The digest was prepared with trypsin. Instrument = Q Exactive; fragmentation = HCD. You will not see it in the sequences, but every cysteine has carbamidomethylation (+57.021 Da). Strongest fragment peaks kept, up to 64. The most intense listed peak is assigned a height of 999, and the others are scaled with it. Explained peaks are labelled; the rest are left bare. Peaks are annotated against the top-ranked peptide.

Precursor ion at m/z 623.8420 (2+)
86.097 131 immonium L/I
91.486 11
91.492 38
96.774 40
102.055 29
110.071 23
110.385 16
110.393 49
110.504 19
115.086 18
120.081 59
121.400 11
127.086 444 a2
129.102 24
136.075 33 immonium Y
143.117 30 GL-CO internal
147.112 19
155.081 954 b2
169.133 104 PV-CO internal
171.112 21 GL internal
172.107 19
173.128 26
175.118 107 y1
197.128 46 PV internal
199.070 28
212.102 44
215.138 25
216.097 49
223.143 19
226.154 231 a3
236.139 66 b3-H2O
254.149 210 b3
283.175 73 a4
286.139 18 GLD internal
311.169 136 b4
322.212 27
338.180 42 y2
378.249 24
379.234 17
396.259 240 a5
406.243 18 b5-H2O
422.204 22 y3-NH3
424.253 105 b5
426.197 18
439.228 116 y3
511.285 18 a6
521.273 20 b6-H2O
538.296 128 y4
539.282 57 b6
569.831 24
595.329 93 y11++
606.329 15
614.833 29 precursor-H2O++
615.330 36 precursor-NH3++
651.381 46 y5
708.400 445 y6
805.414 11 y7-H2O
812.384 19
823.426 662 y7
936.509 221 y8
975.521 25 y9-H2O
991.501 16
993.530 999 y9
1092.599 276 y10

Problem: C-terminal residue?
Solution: That is arginine (R).

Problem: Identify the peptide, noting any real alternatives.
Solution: GPVGLDGLVTYR (99%)

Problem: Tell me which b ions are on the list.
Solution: b2, b3, b4, b5 and b6.

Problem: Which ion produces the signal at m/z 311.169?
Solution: The peak at m/z 311.169 is the ion b4, which here means the first 4 residues (GPVG), charge 1+.

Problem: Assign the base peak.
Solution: The ion y9 gives the peak at m/z 993.530; it corresponds to the last 9 residues (GLDGLVTYR), charge 1+.

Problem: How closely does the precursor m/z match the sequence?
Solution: We calculate m/z 623.8431, so the error is -1.8 ppm.